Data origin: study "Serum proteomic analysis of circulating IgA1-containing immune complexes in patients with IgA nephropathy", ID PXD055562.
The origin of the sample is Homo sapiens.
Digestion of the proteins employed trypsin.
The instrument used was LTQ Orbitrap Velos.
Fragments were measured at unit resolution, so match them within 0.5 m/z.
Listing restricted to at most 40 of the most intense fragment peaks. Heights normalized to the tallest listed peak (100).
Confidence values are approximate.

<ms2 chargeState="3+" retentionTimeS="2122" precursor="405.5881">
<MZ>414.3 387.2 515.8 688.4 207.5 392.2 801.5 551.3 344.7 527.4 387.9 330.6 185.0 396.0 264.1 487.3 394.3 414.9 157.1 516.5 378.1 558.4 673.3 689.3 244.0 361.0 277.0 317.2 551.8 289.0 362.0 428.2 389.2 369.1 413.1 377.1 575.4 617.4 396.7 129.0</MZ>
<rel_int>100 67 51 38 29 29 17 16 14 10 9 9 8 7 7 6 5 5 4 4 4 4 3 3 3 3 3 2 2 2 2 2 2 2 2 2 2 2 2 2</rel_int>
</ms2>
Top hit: LADKFIIPGLK 0.99
Monoisotopic mass: 1213.7434 Da
Precursor error: -0.8 ppm
Cleavages seen: 7 of 10
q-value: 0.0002
Organism: Homo sapiens
Precursor neutral mass: 1213.742 Da
Specificity: one end was not made by the enzyme
Residues the ladder does not order: D3-K4, G9-K11
Peak labels:
317.2 y3
414.3 y4
207.5 y4^2
527.4 y5
264.1 y5^2
394.3 y7^2
515.8 y9^2
551.3 y10^2
185.0 b2
428.2 b4
575.4 b5
688.4 b6
344.7 b6^2
801.5 b7
392.2 b7-18^2
157.1 a2
689.3 b6+i